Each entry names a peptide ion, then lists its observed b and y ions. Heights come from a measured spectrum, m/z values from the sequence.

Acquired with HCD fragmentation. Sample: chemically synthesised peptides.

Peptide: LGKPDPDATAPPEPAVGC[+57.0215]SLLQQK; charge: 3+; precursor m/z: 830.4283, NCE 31
<peaks>
	147.113 0.08 (y1)
	171.113 0.03 (b2)
	275.171 0.09 (y2)
	299.208 0.04 (b3)
	396.261 0.03 (b4)
	397.706 0.03 (b8 2+)
	403.230 0.10 (y3)
	448.230 0.03 (b9 2+)
	483.748 0.03 (b10 2+)
	511.287 0.10 (b5)
	516.314 0.12 (y4)
	516.779 0.03 (y9 2+)
	532.275 0.03 (b11 2+)
	600.824 0.43 (y11 2+)
	608.340 0.02 (b6)
	629.398 0.04 (y5)
	645.322 0.05 (b13 2+)
	665.345 0.02 (y12 2+)
	713.872 0.07 (y13 2+)
	716.430 0.11 (y6)
	729.367 0.04 (b15 2+)
	762.398 1.00 (y14 2+)
	794.404 0.06 (b8)
	807.412 0.03 (b17 2+)
	876.461 0.11 (y7)
	895.452 0.09 (b9)
	933.482 0.52 (y8)
	966.489 0.70 (b10)
	1032.551 0.21 (y9)
	1103.588 0.10 (y10)
	1200.641 0.41 (y11)
	1289.637 0.26 (b13)
	1329.683 0.04 (y12)
	1426.736 0.12 (y13)
	1523.789 0.04 (y14)
</peaks>

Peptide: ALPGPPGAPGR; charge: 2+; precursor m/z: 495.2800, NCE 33
<peaks>
	175.119 0.06 (y1)
	185.128 0.05 (b2)
	232.140 0.01 (y2)
	277.656 0.08 (y6 2+)
	282.181 0.01 (b3)
	326.182 1.00 (y7 2+)
	329.193 0.02 (y3)
	339.203 0.01 (b4)
	354.693 0.05 (y8 2+)
	400.230 0.02 (y4)
	403.219 0.62 (y9 2+)
	457.252 0.06 (y5)
	459.761 0.02 (y10 2+)
	554.305 0.25 (y6)
	651.357 0.07 (y7)
	708.379 0.12 (y8)
	805.432 0.10 (y9)
</peaks>

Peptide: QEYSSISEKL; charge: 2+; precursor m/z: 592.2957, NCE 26
<peaks>
	132.102 0.13 (y1)
	258.108 0.40 (b2)
	260.197 0.44 (y2)
	382.213 0.02 (y7 2+)
	389.239 0.14 (y3)
	421.172 0.12 (b3)
	463.745 0.22 (y8 2+)
	476.271 1.00 (y4)
	508.204 0.03 (b4)
	526.748 0.17 (b9 2+)
	528.266 0.01 (y9 2+)
	589.356 0.40 (y5)
	595.236 0.02 (b5)
	676.388 0.67 (y6)
	708.320 0.02 (b6)
	763.420 0.92 (y7)
	924.395 0.03 (b8)
	926.483 0.92 (y8)
	1055.526 0.13 (y9)
</peaks>

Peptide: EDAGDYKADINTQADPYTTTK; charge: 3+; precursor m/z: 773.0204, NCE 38
<peaks>
	147.113 0.12 (y1)
	245.077 0.28 (b2)
	248.160 0.19 (y2)
	316.114 0.04 (b3)
	349.208 0.26 (y3)
	355.690 0.09 (y6 2+)
	373.135 0.01 (b4)
	413.203 0.03 (y7 2+)
	450.256 0.33 (y4)
	488.162 0.03 (b5)
	613.319 0.12 (y5)
	651.226 0.03 (b6)
	710.372 1.00 (y6)
	779.321 0.02 (b7)
	825.399 0.15 (y7)
	850.358 0.03 (b8)
	896.436 0.21 (y8)
	965.385 0.11 (b9)
	1024.495 0.04 (y9)
	1078.469 0.03 (b10)
	1125.542 0.03 (y10)
	1192.512 0.02 (b11)
</peaks>

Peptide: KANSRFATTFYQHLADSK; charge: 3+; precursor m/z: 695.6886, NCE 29
<peaks>
	147.113 0.31 (y1)
	200.139 0.06 (b2)
	234.145 1.00 (y2)
	349.172 0.07 (y3)
	420.209 0.17 (y4)
	489.262 0.07 (b9 2+)
	533.293 0.17 (y5)
	562.796 0.16 (b10 2+)
	644.328 0.33 (b11 2+)
	670.352 0.33 (y6)
	708.357 0.15 (b12 2+)
	776.886 0.22 (b13 2+)
	798.410 0.16 (y7)
	833.428 0.15 (b14 2+)
	926.460 0.94 (b16 2+)
	943.463 0.15 (y16 2+)
	961.474 0.24 (y8)
	978.982 0.37 (y17 2+)
	1108.542 0.10 (y9)
	1124.585 0.11 (b10)
	1287.648 0.06 (b11)
	1415.707 0.11 (b12)
</peaks>

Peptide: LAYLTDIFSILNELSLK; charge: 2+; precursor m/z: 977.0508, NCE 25
<peaks>
	147.113 0.06 (y1)
	185.128 0.08 (b2)
	260.197 0.04 (y2)
	347.229 0.15 (y3)
	348.192 0.50 (b3)
	460.313 0.07 (y4)
	461.276 0.12 (b4)
	562.324 0.05 (b5)
	589.356 0.07 (y5)
	677.350 0.29 (b6)
	703.398 0.22 (y6)
	790.435 0.17 (b7)
	816.483 0.35 (y7)
	884.990 0.07 (y15 2+)
	929.567 0.17 (y8)
	937.503 0.08 (b8)
	1016.599 0.58 (y9)
	1024.535 0.04 (b9)
	1163.667 1.00 (y10)
	1276.751 0.25 (y11)
	1391.778 0.39 (y12)
	1492.826 0.55 (y13)
	1493.789 0.17 (b13)
	1605.910 0.12 (y14)
	1768.973 0.02 (y15)
</peaks>

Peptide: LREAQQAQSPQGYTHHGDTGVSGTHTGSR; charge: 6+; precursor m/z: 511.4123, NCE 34
<peaks>
	175.119 0.17 (y1)
	270.192 0.17 (b2)
	279.143 0.40 (y5 2+)
	299.669 0.57 (b5 2+)
	319.172 0.27 (y3)
	329.667 0.13 (y6 2+)
	358.178 0.19 (y7 2+)
	399.235 0.46 (b3)
	401.694 0.87 (y8 2+)
	420.220 0.70 (y4)
	456.880 0.41 (y14 3+)
	470.272 0.87 (b4)
	479.739 0.22 (y10 2+)
	502.566 0.21 (y15 3+)
	506.762 0.13 (b9 2+)
	530.263 0.30 (y11 2+)
	536.249 0.47 (y16 3+)
	557.279 0.53 (y5)
	590.603 0.12 (y17 3+)
	598.331 1.00 (b5)
	609.610 0.89 (y18 3+)
	616.287 0.30 (y13 2+)
	652.297 0.25 (y19 3+)
	658.327 0.20 (y6)
	684.816 0.60 (y14 2+)
	713.658 0.61 (y21 3+)
	715.348 0.32 (y7)
	726.389 0.42 (b6)
	753.346 0.18 (y15 2+)
	797.426 0.19 (b7)
	802.380 0.88 (y8)
	913.912 0.23 (y18 2+)
	958.470 0.12 (y10)
	1026.468 0.11 (y20 2+)
	1231.566 0.13 (y13)
</peaks>

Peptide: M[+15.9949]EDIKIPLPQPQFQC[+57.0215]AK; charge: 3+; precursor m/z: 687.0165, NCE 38
<peaks>
	147.113 0.12 (y1)
	218.150 0.07 (y2)
	277.085 0.22 (b2)
	378.181 0.29 (y3)
	392.112 0.44 (b3)
	422.218 0.09 (b7 2+)
	439.713 0.11 (y7 2+)
	505.196 0.25 (b4)
	506.239 0.12 (y4)
	552.269 0.02 (y9 2+)
	591.315 0.02 (b10 2+)
	633.291 0.08 (b5)
	653.308 0.40 (y5)
	746.375 0.23 (b6)
	781.366 0.11 (y6)
	843.428 0.18 (b7)
	878.419 1.00 (y7)
	956.503 0.14 (y16 2+)
	956.512 0.14 (b8)
	1103.530 0.12 (y9)
	1313.667 0.02 (y11)
</peaks>